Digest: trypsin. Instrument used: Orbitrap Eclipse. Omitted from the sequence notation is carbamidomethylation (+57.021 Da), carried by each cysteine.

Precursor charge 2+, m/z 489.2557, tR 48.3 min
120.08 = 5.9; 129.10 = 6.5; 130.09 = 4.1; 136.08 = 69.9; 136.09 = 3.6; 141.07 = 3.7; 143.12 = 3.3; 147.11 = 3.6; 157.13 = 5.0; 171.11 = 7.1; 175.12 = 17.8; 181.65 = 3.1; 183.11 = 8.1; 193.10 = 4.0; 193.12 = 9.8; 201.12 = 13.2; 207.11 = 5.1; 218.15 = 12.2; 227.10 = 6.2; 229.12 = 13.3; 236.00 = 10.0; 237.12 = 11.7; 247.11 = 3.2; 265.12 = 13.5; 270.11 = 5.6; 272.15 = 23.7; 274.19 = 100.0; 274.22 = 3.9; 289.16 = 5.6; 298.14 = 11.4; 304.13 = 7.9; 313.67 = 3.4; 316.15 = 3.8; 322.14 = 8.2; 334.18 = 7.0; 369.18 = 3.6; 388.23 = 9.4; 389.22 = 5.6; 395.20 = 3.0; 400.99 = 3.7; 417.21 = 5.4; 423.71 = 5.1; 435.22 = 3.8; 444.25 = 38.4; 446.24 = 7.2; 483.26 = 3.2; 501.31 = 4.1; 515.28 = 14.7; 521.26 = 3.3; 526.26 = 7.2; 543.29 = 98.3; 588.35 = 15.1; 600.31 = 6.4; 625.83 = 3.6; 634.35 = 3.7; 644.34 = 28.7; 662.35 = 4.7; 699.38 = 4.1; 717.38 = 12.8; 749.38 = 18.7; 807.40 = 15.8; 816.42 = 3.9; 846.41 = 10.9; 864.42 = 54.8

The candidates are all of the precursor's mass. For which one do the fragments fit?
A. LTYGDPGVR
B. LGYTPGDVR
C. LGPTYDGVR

The answer is LGYTPGDVR, option B. Matched b and y fragment ions: 7 for A, 12 for B and 6 for C.

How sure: very strong, 99%
Annotated peaks:
* 274.19 = y2
* 543.29 = y5
* 136.08 = immonium Y
* 864.42 = y8
* 644.34 = y6
* 272.15 = y5++
* 175.12 = y1
* 807.40 = y7
* 265.12 = int YT
* 237.12 = int YT-CO
* 846.41 = y8-H2O
* 322.14 = int GYT
* 304.13 = int GYT-H2O
* 526.26 = y5-NH3
* 446.24 = y4
* 171.11 = b2
* 334.18 = b3
* 389.22 = y3
* 270.11 = int PGD
* 417.21 = b4-H2O
* 423.71 = y8-H2O++
* 435.22 = b4
* 369.18 = int PGDV
* 313.67 = y6-H2O++
* 143.12 = a2
* 247.11 = int YT-H2O
* 395.20 = y7-H2O++
Probably mixed in: LDSFAPEAK (2+, m/z 489.25): y1 147.11, y2 218.15, b2 229.12, b3 316.15, y4 444.25, y5 515.28, y6 662.35, y7 749.38